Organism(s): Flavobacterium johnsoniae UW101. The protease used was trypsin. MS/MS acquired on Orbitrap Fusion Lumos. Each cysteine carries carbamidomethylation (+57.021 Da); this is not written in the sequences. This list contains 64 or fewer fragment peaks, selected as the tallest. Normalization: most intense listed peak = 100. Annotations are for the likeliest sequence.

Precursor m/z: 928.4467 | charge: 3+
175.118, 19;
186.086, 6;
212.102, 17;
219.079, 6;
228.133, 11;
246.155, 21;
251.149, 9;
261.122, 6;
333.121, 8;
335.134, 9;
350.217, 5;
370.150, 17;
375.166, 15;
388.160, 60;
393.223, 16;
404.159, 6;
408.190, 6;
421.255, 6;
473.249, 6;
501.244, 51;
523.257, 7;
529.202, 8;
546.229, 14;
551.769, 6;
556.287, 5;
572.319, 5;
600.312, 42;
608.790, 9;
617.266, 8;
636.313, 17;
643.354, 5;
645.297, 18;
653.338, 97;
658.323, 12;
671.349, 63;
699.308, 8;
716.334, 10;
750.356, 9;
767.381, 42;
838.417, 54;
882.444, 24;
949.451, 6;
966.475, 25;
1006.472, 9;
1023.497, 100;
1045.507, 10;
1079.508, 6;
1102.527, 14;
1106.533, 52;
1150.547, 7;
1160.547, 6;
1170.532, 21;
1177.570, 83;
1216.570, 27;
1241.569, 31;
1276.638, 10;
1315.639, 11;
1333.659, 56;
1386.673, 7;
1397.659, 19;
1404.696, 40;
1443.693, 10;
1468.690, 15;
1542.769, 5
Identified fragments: [(1023.497, "y9"), (653.338, "y5"), (1177.570, "y11-CH4SO"), (671.349, "b6"), (388.160, "b3"), (1333.659, "y13-CH4SO"), (838.417, "y7"), (1106.533, "y10-CH4SO"), (501.244, "b4"), (600.312, "b5"), (767.381, "y6"), (1404.696, "y14-CH4SO"), (1241.569, "y11"), (1216.570, "b11"), (966.475, "y8"), (882.444, "b8"), (246.155, "y2"), (1170.532, "y10"), (1397.659, "y13"), (175.118, "y1"), (645.297, "int. PNYGNV"), (636.313, "y5-NH3"), (212.102, "int. PN"), (370.150, "b3-H2O"), (393.223, "y3"), (1468.690, "y14"), (375.166, "int. PNY"), (546.229, "int. PNYGN"), (1102.527, "b10"), (658.323, "b12^2"), (228.133, "int. VAG"), (1315.639, "b12"), (1276.638, "y12-CH4SO"), (1443.693, "b14"), (1045.507, "b9"), (251.149, "int. HL"), (608.790, "b11^2"), (750.356, "y6-NH3"), (1006.472, "y9-NH3"), (335.134, "int. NYG"), (333.121, "int. M(+15.99)GQ"), (1386.673, "b13"), (523.257, "b9^2"), (421.255, "int. HLVA"), (404.159, "int. AM(+15.99)GQ"), (219.079, "int. AM(+15.99)"), (473.249, "a4"), (186.086, "int. GQ"), (408.190, "int. PYF"), (551.769, "b10^2"), (261.122, "int. PY"), (949.451, "y8-NH3"), (572.319, "a5"), (556.287, "y4"), (643.354, "a6"), (1542.769, "b15"), (350.217, "int. HLV")]
Call: SYHLVAPNYGNVAGVAM(+15.99)GQANPYFAR (99%)
Mods: oxidation on M17
Elemental formula: C125H183N35O36S
Monoisotopic mass: 2782.3286 Da
Explained intensity: 96%
Bond coverage: 22 of 25
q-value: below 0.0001
Protein's organism: Flavobacterium johnsoniae
Precursor neutral mass: 2782.318 Da
Residues the ladder does not order: S1-H3, P7-N8